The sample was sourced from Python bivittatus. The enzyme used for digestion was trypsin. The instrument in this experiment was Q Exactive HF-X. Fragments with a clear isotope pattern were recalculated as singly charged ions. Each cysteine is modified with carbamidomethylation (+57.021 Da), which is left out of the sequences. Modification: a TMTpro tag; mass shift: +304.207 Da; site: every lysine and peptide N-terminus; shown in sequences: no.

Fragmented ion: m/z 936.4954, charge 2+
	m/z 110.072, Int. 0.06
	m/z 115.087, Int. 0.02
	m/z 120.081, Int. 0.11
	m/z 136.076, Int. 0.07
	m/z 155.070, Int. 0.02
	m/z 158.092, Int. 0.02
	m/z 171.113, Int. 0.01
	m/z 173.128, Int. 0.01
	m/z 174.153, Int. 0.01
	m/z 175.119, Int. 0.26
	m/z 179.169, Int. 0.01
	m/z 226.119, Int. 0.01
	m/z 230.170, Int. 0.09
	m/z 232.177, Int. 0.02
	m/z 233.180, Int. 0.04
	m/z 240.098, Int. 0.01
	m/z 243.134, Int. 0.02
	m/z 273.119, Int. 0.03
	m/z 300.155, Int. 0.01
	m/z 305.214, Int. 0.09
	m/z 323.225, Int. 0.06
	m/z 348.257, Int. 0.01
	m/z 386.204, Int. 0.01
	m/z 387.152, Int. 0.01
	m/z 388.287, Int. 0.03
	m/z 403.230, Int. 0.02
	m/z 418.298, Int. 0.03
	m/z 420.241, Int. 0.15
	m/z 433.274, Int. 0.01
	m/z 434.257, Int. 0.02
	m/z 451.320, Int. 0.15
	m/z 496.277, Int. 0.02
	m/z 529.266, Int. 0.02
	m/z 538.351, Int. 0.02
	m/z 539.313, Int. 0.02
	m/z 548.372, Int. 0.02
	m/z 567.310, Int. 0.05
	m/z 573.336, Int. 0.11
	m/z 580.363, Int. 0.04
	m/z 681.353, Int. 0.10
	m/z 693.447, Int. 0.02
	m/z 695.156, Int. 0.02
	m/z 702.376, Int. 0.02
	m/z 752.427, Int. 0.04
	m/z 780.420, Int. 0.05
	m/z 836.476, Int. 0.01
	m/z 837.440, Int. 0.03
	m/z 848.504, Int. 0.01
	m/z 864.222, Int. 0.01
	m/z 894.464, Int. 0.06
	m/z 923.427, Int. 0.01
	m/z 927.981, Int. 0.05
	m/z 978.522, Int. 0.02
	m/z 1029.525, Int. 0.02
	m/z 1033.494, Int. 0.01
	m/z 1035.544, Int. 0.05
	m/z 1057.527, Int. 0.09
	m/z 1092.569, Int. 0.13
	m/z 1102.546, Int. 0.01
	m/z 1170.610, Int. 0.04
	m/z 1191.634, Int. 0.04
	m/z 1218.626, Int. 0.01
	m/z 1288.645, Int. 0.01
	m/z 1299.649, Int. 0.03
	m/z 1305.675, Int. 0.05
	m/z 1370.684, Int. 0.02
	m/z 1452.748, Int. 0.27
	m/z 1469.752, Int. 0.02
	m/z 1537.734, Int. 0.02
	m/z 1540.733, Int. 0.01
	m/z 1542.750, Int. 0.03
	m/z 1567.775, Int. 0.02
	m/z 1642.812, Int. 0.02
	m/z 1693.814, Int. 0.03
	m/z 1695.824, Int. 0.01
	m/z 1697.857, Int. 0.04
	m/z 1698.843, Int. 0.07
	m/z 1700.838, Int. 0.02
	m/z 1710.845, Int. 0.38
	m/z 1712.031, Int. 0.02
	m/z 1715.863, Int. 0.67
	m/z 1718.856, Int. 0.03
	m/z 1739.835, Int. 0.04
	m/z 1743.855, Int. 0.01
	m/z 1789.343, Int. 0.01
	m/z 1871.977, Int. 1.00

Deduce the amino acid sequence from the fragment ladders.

Neutral mass 1870.976 Da (precursor m/z 936.4954, 2+).

Beginning at water plus a proton (19.018), read the y ions from the C-terminus:
y1 175.119: +156.101 = R
y3 403.230: +228.111 = a gap, perhaps D + L/I, or E + V, or M + P
y5 573.336: +170.106 = a gap, perhaps A + V, or G + L/I
y6 702.376: +129.040 = perhaps E
y8 978.522: +276.146 = a gap, perhaps L/I + Y
y9 1035.544: +57.022 = G
y10 1092.569: +57.025 = G
y11 1191.634: +99.065 = V
y12 1305.675: +114.041 = N
y13 1452.748: +147.073 = F
Last y -> MH+ (whole peptide): 419.24 = D with the terminal +304.21

b ions: N-terminus first, starting mass one proton (1.007):
b1 420.241: +419.234 = D with the terminal +304.21
b2 567.310: +147.069 = F
b3 681.353: +114.043 = N
b4 780.420: +99.067 = V
b5 837.440: +57.020 = G
b6 894.464: +57.024 = G
b7 1057.527: +163.063 = Y
b8 1170.610: +113.083 = L/I
b9 1299.649: +129.039 = perhaps E
b10 1370.684: +71.035 = A
b11 1469.752: +99.068 = V
b13 1697.857: +228.105 = a gap, perhaps D + L/I, or E + V, or M + P, or N + N
Remainder from the last b ion to MH+ minus water: 156.12 = R

The steps fix DFNVGGYL(129.039 Da)AV(228.105 Da)R, where a mass stands for residues that they leave open. Any L could be I.

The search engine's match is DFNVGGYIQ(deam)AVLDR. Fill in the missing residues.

The gap of 129.039 is Q(deam), calculated 129.043.
The gap of 228.105 is LD, calculated 228.111.
The peptide's calculated mass is 1870.975 Da.

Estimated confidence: 99%
Peaks accounted for: 120.081 Imm-F, 136.076 Imm-Y, 158.092 y1-NH3, 175.119 y1, 273.119 y2-NH3, 300.155 internal Q(deam)AV, 305.214 intact tag, 386.204 y3-NH3, 403.230 y3, 420.241 b1, 539.313 a2, 567.310 b2, 573.336 y5, 681.353 b3, 702.376 y6, 752.427 a4, 780.420 b4, 837.440 b5, 894.464 b6, 927.981 parent-NH3(2+), 978.522 y8, 1029.525 a7, 1035.544 y9, 1057.527 b7, 1092.569 y10, 1170.610 b8, 1191.634 y11, 1288.645 y12-NH3, 1299.649 b9, 1305.675 y12, 1370.684 b10, 1452.748 y13, 1469.752 b11, 1697.857 b13, 1871.977 parent